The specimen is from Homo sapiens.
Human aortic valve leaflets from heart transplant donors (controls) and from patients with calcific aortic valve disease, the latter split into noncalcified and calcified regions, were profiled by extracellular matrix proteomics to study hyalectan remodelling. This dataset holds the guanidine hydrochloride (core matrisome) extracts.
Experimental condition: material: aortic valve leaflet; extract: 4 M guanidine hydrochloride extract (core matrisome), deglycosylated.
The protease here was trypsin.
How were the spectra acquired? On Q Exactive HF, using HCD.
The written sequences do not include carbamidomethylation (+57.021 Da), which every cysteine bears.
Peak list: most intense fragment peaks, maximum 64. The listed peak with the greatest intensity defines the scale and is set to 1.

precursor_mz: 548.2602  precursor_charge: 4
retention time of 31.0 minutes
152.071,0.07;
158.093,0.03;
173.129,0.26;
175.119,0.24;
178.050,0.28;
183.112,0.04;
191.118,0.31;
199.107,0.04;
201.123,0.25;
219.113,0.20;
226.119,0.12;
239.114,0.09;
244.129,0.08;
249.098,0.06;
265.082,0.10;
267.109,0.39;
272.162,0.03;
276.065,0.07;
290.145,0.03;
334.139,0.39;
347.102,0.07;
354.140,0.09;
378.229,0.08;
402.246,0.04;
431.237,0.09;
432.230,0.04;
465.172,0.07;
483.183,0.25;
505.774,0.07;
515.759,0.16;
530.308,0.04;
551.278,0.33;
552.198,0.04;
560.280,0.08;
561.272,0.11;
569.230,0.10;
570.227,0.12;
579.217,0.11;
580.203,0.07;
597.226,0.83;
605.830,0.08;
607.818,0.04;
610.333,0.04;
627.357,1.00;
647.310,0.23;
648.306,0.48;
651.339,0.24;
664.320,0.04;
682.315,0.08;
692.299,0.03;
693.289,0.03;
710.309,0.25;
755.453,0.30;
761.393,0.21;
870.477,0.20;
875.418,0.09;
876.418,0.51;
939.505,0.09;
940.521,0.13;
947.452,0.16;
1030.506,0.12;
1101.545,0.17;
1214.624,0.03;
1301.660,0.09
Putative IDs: unknown
Neutral mass: 2189.012 Da